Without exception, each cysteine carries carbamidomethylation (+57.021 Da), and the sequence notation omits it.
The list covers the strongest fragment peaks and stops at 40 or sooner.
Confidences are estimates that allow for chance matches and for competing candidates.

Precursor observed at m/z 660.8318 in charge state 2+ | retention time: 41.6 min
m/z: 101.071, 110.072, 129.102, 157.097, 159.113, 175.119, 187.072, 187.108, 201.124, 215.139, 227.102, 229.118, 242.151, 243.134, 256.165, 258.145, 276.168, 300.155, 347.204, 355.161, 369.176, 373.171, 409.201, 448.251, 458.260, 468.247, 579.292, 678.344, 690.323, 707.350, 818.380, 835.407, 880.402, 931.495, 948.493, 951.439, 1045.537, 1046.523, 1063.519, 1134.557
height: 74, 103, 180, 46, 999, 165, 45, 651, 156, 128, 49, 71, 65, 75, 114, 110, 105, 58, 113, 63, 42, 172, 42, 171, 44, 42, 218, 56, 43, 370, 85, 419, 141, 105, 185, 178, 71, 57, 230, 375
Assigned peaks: 175.119 y1, 276.168 y2, 347.204 y3, 448.251 y4, 579.292 y5, 707.350 y6, 835.407 y7, 948.493 y8, 1063.519 y9, 1134.557 y10, 187.108 b2, 258.145 b3, 373.171 b4, 690.323 y6-NH3, 818.380 y7-NH3, 409.201 y7-H2O++, 355.161 b4-H2O, 468.247 b5-H2O, 159.113 a2, 187.072 int AD, 201.124 int DL-CO, 229.118 int DL, 242.151 int LQ, 300.155 int ADL, 101.071 imm. Q
Peptide call: SVADLQQMTATR (99%)
PTMs: none; Formula: C53H93N17O20S; Theoretical neutral mass: 1319.6503 Da; Error: -1.0 ppm; Backbone bonds with an ion: 10 of 11; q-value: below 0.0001; Taxon: Myxococcus xanthus; Observed mass: 1319.649 Da; Order not shown by the fragments: S1-V2

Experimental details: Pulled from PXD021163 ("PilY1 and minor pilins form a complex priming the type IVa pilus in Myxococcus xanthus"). The sample comes from Myxococcus xanthus DK 1622. Digestion protease: trypsin. Acquisition was done on Q Exactive.